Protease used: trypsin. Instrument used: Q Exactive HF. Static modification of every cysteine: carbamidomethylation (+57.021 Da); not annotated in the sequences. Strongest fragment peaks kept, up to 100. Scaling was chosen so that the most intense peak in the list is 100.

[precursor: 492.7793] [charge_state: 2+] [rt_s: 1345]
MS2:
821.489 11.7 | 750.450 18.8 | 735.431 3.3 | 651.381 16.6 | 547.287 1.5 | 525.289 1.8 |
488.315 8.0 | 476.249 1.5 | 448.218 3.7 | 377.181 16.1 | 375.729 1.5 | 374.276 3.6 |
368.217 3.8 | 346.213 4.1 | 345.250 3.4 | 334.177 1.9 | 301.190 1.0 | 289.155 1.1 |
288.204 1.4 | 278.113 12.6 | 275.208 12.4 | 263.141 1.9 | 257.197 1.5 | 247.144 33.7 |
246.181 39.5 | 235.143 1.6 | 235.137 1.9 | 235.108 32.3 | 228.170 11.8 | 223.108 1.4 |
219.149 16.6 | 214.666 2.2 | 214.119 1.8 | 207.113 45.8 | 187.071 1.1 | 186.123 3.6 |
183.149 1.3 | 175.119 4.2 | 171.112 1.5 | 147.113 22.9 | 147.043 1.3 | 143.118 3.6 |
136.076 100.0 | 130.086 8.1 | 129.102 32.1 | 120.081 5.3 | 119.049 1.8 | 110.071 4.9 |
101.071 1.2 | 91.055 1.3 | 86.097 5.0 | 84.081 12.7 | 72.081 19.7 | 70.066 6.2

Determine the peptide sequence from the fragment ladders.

The precursor ion (m/z 492.7793, charge 2+) has a neutral mass of 983.544 Da.

The y ions, taken from the C-terminus, build up from water plus a proton (19.018):
y1 147.113: +128.095 = K
y2 275.208: +128.095 = K
y3 374.276: +99.068 = V
y4 488.315: +114.039 = N
y5 651.381: +163.066 = Y
y6 750.450: +99.069 = V
y7 821.489: +71.039 = A
Delta (MH+ - last y): 163.06 = Y

b ladder as read from the N-terminus, with a proton (1.007) as the base:
b2 235.108: +234.101 = a gap consistent with A + Y, or F + S, or H + P
b3 334.177: +99.069 = V

Peptide matched to the spectrum: YAVYNVKK, computed mass 983.544 Da.

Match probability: 99%
Fragment matches:
147.11: y(1)
275.21: y(2)
374.28: y(3)
488.32: y(4)
651.38: y(5)
750.45: y(6)
375.73: y(6) 2+
821.49: y(7)
235.11: b(2)
334.18: b(3)
129.10: y(1)-H2O
130.09: y(1)-NH3
257.20: y(2)-H2O
207.11: a(2)
143.12: internal AV-CO
171.11: internal AV
186.12: internal NV-CO
214.12: internal NV
228.17: internal VK
235.14: internal VY-CO
263.14: internal VY
278.11: internal YN
377.18: internal VYN
448.22: internal AVYN
476.25: internal VYNV
72.08: V immonium
84.08: K-NH3 immonium
136.08: Y immonium